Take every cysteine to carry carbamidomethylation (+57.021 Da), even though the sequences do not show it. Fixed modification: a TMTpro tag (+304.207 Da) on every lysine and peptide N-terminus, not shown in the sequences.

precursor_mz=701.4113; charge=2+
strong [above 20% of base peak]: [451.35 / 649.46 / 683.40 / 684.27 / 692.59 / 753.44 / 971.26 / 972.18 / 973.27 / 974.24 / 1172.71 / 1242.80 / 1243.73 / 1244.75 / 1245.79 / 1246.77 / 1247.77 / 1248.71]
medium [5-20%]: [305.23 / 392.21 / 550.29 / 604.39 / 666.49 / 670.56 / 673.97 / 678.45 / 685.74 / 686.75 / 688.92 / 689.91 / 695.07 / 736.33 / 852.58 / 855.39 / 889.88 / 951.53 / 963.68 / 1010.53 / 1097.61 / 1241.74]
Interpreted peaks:
451.35: y(1)
666.49: y(3)
753.44: y(4)
852.58: y(5)
1010.53: y(7)
392.21: b(1)
550.29: b(3)
649.46: b(4)
951.53: b(7)
692.59: p-18(2+)
ID: SGTVSSQK
Conf.: secure
Modified residues: only the fixed ones; Molecular formula: C47[13C]14H106N12[15N]4O20; Calculated mass: 1400.8120 Da; Share of listed intensity explained: 23%; Residues whose order the peaks leave open: G2-T3, S6-Q7

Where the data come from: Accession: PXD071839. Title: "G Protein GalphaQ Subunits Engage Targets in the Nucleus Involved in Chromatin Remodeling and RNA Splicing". The biological source of the sample is Homo sapiens. Sample conditions: strain: HEK293A; material: cells; extract: streptavidin pulldown of biotinylated proteins; multiplexed conditions: Galphaq(Q209L)-TurboID, Galphaq(wild type)-TurboID, TurboID-CaaX control. Protease used: trypsin. Fragmentation by CID; spectra measured on Orbitrap Fusion. Fragment masses are of low resolution, good to about 0.5 m/z.